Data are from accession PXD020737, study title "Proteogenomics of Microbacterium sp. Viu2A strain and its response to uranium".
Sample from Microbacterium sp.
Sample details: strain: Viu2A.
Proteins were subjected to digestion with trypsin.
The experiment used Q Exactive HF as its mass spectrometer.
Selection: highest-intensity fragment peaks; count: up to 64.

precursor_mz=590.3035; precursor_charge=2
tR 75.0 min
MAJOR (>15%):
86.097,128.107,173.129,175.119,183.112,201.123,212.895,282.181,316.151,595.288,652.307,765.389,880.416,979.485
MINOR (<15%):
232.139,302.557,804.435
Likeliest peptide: VTVDLGSFEGR
How sure: almost certain
Close rivals: nothing close
PTMs: none
Molecular formula: C51H82N14O18
Calculated monoisotopic mass: 1178.5932 Da
Intensity explained: 92%
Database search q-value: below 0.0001
Measured neutral mass: 1178.592 Da
Order not shown by the fragments: V1-T2, S7-E9
Peak assignments:
- y1, 175.119
- y2, 232.139
- y5, 595.288
- y6, 652.307
- y7, 765.389
- y8, 880.416
- y9, 979.485
- b2, 201.123
- b2-H2O, 183.112
- b3-H2O, 282.181
- a2, 173.129
- internal-TVD, 316.151
- immonium L/I, 86.097